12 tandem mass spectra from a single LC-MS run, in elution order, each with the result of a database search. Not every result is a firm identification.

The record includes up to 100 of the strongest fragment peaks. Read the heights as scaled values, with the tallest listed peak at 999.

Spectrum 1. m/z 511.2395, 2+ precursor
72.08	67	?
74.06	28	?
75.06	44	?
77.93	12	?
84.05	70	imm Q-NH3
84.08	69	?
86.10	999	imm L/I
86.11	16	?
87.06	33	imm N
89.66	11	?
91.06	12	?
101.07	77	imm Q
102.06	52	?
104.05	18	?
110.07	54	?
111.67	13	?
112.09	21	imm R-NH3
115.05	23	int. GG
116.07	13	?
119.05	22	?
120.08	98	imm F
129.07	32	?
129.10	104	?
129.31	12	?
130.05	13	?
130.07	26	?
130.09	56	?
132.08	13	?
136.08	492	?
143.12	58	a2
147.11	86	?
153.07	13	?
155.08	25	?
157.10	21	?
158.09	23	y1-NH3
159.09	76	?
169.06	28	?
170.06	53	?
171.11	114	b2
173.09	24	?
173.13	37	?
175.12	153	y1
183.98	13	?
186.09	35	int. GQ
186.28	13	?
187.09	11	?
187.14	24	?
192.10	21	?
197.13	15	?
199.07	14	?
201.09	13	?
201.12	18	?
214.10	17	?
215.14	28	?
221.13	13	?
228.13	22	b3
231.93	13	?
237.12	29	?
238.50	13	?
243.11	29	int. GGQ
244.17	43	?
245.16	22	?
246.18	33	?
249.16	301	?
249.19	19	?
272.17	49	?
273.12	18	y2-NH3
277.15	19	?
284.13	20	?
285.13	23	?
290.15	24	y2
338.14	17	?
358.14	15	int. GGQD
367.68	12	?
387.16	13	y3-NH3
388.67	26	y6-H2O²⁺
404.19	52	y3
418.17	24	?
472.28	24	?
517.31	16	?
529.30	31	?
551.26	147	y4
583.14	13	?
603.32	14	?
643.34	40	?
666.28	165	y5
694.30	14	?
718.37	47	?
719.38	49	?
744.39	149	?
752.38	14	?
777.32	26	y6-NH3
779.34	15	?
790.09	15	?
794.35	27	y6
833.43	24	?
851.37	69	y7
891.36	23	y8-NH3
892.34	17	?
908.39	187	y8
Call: LGGQDFNDR
Posterior probability: 0.99
Also possible: none in contention

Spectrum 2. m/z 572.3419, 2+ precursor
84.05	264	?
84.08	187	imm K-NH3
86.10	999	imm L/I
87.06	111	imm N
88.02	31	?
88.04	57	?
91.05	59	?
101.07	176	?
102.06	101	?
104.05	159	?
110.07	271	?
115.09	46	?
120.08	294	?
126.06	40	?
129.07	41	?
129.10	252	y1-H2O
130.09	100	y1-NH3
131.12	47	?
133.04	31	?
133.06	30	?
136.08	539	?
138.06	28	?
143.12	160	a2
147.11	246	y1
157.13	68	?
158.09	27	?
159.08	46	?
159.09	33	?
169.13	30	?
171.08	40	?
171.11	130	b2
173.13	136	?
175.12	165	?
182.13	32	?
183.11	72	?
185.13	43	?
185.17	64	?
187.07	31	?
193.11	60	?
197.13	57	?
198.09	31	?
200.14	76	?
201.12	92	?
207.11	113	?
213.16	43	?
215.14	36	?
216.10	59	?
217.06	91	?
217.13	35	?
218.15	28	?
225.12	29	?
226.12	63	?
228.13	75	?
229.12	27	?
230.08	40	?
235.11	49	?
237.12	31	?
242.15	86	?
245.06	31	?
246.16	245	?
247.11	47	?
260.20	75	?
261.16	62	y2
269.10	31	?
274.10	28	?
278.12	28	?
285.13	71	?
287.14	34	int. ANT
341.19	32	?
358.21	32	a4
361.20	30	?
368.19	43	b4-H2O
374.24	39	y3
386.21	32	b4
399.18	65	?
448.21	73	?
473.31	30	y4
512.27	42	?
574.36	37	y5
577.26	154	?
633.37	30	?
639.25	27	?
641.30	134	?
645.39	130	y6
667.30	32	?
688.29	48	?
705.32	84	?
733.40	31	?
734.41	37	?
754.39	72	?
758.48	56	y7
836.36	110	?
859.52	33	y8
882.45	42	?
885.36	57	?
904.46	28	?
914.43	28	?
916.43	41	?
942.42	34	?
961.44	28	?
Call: VANTIATVLNK
Posterior probability: 0.99
Also possible: none in contention
Probable second peptide in the scan: FHNLELQMQESDAR, 3+, precursor 573.27. Ions: 175.12: y1, 246.16: y2, 399.18: b3, 512.27: b4, 577.26: y5, 641.30: b5, 705.32: y6, 754.39: b6, 836.36: y7, 882.45: b7

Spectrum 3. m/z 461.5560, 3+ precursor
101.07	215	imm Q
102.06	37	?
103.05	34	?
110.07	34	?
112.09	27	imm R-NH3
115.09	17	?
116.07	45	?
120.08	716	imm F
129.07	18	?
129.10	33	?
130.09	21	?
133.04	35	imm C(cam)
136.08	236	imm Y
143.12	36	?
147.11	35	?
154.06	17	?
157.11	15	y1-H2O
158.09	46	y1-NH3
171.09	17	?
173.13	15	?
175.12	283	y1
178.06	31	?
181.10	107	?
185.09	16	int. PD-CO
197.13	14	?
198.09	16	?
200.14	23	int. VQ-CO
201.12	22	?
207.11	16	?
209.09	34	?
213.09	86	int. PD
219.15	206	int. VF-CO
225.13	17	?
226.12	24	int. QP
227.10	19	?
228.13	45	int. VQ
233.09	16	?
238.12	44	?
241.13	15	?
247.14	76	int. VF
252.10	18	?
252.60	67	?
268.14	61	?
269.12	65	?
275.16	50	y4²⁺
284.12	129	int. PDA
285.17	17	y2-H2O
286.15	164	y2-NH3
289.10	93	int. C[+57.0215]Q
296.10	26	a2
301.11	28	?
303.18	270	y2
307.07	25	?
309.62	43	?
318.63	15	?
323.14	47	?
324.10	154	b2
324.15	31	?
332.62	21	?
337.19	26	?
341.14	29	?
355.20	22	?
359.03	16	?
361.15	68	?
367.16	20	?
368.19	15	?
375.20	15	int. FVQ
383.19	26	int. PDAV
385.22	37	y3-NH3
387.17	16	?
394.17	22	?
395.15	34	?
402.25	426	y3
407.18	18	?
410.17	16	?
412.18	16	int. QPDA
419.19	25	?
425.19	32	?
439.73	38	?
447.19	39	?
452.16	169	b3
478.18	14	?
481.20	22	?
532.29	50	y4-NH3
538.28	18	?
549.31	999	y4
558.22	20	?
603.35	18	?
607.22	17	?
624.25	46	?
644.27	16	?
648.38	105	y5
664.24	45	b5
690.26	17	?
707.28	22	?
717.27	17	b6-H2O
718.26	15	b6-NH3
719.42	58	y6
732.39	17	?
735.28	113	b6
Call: YC[+57.0215]QPDAVFVQR
Posterior probability: 0.99
Also possible: none in contention

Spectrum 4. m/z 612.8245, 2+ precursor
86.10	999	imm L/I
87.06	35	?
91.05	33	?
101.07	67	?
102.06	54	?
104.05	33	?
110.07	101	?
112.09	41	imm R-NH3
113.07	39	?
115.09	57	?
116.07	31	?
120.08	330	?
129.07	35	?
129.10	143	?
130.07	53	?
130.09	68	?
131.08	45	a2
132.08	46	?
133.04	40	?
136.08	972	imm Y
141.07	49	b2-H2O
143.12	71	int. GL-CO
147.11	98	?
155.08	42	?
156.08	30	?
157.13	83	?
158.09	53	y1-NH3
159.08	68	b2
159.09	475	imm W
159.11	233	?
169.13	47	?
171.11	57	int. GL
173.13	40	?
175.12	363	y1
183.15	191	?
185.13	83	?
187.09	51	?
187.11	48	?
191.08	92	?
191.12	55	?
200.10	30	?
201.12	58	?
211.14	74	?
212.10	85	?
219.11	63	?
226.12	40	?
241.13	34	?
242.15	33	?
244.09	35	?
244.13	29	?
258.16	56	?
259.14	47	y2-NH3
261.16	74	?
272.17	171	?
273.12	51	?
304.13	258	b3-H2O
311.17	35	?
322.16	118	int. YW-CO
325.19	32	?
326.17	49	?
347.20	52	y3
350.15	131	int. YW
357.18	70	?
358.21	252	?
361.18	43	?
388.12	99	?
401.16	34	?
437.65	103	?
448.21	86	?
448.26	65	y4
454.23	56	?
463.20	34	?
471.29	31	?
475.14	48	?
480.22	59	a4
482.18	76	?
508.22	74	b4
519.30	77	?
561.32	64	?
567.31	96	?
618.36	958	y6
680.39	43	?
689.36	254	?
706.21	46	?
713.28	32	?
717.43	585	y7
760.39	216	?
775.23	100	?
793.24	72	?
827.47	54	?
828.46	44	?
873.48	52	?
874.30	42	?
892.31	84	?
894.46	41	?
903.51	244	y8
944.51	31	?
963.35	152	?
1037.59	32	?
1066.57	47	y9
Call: GTYWVGLTATR
Posterior probability: 0.99
Also possible: none in contention
Probable second peptide in the scan: C[+57.0215]PGC[+57.0215]C[+57.0215]ASVALAAGLSADR, 3+, precursor 612.61. Ions: 361.18: y3, 448.21: y4, 475.14: b4, 689.36: y7, 706.21: b6, 760.39: y8, 793.24: b7, 873.48: y9, 892.31: b8, 944.51: y10, 963.35: b9

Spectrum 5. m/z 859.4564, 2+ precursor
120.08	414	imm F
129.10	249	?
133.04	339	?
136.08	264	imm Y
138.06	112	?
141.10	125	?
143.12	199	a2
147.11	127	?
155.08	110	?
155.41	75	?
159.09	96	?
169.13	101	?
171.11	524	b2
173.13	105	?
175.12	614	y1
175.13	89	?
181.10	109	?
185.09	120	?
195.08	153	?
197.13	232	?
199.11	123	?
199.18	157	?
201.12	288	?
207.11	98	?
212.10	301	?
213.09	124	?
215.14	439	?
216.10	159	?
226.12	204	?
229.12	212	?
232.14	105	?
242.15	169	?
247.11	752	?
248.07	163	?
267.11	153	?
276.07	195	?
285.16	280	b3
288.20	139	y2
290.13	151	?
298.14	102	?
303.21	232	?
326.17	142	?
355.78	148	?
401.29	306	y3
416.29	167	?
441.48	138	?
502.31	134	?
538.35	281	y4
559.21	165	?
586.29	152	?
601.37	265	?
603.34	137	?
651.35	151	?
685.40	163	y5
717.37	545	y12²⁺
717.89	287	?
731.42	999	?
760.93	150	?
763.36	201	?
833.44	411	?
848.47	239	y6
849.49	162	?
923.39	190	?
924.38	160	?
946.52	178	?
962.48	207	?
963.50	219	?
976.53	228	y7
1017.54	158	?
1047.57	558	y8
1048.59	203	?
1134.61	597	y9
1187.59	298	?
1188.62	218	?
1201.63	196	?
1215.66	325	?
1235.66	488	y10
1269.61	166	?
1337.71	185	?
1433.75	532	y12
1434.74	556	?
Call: VANPTTSAQYFHLLR
Posterior probability: 0.99
Also possible: none in contention

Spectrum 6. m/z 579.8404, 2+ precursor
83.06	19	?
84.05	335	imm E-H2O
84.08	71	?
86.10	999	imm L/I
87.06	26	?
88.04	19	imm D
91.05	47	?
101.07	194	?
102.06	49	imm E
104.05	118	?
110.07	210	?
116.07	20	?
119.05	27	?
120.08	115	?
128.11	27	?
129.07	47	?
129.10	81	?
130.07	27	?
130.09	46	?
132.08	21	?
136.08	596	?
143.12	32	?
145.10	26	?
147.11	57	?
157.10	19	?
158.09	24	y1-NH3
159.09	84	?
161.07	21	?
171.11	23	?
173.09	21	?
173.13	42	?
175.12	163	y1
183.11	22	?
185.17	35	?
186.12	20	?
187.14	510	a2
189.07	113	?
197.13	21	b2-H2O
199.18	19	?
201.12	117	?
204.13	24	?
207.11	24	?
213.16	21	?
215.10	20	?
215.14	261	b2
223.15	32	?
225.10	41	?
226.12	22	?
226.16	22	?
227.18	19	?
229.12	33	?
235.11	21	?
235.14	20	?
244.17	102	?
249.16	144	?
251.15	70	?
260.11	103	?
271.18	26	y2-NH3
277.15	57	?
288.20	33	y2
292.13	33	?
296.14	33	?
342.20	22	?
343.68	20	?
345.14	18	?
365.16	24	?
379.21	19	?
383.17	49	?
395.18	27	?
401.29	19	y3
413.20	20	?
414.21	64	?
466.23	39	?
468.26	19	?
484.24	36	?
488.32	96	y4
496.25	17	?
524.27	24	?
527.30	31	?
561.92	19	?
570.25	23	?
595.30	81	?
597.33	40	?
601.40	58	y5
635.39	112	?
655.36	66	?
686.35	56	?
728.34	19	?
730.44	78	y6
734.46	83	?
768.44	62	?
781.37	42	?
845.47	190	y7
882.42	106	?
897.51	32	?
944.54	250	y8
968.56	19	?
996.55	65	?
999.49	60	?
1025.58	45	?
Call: TLVDELSLIR
Posterior probability: 0.99
Also possible: none in contention

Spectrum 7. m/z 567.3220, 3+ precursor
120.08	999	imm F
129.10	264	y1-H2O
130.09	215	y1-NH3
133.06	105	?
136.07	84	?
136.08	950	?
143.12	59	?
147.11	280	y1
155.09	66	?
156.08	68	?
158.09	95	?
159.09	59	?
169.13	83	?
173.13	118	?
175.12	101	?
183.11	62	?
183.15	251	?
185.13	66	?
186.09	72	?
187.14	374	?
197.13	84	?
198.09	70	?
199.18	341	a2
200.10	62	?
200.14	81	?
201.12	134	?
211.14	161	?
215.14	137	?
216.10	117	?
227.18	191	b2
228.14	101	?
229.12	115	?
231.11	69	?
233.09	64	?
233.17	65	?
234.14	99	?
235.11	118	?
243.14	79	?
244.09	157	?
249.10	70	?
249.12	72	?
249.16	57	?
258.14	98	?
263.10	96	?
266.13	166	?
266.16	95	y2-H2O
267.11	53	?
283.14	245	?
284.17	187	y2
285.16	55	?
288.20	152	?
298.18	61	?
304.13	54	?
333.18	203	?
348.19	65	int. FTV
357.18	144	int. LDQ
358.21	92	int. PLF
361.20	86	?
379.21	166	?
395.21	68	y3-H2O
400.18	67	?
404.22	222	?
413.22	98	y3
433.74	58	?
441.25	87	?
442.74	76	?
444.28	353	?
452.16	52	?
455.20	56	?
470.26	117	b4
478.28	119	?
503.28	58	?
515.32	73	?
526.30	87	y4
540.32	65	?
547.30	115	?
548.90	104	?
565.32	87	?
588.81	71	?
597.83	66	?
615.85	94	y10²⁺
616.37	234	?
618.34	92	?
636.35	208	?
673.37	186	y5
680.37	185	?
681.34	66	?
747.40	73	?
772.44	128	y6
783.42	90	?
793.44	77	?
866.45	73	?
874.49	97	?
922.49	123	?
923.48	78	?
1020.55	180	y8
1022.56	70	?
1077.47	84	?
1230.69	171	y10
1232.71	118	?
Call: ILDQPLFTVFLEHK
Posterior probability: 0.99
Also possible: none in contention
Probable second peptide in the scan: HQLVSAFTLNTMELIYAGEK, 4+, precursor 567.05. Ions: 266.13: b2, 333.18: y3, 379.21: b3, 404.22: y4, 478.28: b4, 636.35: b6, 783.42: b7, 793.44: y7

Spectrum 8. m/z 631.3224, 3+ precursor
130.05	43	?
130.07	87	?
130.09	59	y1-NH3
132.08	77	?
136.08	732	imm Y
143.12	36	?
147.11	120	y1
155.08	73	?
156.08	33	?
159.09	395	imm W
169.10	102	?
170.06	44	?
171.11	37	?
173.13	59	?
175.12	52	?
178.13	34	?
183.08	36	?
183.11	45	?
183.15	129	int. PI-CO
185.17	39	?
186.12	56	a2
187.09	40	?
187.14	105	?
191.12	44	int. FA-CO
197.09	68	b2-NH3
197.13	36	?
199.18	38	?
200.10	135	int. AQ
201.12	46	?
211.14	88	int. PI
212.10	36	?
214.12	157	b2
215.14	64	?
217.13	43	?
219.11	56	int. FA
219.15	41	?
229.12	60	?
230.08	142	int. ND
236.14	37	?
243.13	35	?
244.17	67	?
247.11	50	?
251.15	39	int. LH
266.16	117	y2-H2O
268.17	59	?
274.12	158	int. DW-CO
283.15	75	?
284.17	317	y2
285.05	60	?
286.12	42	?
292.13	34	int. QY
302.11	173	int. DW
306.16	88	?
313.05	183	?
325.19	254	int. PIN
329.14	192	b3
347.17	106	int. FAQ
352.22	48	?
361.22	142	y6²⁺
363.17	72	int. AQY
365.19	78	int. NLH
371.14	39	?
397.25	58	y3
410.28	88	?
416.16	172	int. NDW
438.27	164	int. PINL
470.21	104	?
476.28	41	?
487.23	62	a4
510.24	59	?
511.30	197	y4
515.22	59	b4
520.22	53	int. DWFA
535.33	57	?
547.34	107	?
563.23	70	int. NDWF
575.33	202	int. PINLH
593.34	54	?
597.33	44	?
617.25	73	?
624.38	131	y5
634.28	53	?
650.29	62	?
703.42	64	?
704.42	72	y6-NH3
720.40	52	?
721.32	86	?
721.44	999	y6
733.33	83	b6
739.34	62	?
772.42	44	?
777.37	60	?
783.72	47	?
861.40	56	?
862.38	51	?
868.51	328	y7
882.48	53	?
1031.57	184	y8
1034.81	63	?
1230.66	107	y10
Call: VNDWFAQYFPINLHK
Posterior probability: 0.99
Also possible: none in contention

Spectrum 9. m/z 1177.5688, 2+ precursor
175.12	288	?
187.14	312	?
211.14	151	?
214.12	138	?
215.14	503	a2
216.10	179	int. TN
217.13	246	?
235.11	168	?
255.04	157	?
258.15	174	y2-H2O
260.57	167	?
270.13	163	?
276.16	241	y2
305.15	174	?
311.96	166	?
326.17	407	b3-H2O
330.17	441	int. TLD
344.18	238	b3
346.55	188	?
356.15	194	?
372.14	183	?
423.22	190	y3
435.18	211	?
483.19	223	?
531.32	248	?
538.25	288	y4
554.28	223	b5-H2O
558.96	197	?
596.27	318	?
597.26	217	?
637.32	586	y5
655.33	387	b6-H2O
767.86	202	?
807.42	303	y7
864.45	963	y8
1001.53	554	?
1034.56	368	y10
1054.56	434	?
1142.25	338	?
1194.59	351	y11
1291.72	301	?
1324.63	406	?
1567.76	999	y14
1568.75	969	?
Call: ELTLDTNPFEC[+57.0215]GIGGLVDFEK
Posterior probability: 0.99
Also possible: none in contention

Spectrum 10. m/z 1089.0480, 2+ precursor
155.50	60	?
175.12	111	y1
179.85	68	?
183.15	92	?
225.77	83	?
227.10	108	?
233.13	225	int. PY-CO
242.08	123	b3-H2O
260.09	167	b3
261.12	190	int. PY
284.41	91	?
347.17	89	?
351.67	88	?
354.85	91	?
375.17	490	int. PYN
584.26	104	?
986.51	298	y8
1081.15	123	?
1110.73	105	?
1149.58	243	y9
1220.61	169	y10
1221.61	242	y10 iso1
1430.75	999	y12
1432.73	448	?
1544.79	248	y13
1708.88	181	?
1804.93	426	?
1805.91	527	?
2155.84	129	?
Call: GSDIPYNPLAYSYLFVAMR
Posterior probability: 0.90
Also possible: none in contention

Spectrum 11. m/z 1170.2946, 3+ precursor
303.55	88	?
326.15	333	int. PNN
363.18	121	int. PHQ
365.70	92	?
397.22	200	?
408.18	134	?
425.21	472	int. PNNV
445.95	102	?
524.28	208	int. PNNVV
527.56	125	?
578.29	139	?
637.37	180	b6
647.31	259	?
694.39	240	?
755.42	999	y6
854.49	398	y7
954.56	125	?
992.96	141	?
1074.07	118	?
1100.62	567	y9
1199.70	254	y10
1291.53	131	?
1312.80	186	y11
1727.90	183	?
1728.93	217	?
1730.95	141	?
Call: VLPNNVVAVTDLVESC[+57.0215]EGSNVLVFVVPHQFVK
Posterior probability: 0.60
Also possible: none in contention

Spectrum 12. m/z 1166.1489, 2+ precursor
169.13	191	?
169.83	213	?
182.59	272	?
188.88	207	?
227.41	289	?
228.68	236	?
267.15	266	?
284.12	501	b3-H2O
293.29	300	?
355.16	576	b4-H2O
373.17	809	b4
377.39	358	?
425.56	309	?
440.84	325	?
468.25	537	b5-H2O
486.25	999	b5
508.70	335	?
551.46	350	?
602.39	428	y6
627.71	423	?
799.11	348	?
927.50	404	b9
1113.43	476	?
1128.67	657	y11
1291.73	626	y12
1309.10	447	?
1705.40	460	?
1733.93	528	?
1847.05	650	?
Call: ETAAILAEQIYDNALITAGLIK
Posterior probability: 0.90
Also possible: none in contention

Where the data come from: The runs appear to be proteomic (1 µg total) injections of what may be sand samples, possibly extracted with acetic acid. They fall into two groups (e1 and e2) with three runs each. The protein sample was treated with trypsin for digestion. Precursors were fragmented using HCD.